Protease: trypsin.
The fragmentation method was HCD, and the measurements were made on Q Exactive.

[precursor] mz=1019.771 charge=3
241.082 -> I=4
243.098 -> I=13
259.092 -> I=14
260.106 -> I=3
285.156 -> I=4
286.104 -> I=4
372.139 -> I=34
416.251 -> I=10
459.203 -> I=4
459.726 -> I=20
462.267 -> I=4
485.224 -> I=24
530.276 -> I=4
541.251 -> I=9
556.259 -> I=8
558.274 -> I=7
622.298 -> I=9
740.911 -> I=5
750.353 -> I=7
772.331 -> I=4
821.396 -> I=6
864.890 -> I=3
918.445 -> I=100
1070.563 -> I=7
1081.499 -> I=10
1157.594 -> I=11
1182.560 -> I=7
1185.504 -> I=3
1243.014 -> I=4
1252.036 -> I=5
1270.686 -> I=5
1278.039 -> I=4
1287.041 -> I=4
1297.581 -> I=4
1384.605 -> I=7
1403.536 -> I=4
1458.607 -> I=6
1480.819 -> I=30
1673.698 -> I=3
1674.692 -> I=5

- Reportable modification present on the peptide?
  Yes. Mods: acetylation on the N-terminus and carbamidomethylation on C24.

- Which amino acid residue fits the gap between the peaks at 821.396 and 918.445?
  The distance between the peaks is 97.049, which fits the residue mass of proline (P), 97.053.

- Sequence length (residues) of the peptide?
  The peptide has 28 residues.

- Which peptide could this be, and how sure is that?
  1. [Acetyl]-AEELADTEFHSGESGASDTYPAQC[Carbamidomethyl]SSLR	very high

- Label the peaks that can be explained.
  918.445: y8; 372.139: b3; 485.224: b4; 459.726: y8++; 259.092: int. EE; 243.098: b2; 1081.499: y9; 541.251: y9++; 622.298: y5; 556.259: b5; 1182.560: y10; 750.353: y6; 1384.605: y12; 821.396: y7; 1458.607: b13; 1674.692: b16 isotope; 241.082: int. EE-H2O; 1287.041: y24++; 1278.039: y24-H2O++; 1297.581: y11; 772.331: b7; 462.267: y4; 1243.014: y23-NH3++; 864.890: y16++; 1185.504: b10; 1673.698: b16
Another precursor seems to contribute: GQVC[Carbamidomethyl]LPIISPENWKPATK (2+), giving 285.156: b3; 416.251: y4; 558.274: b5; 1070.563: y9; 1157.594: y10; 1480.819: y13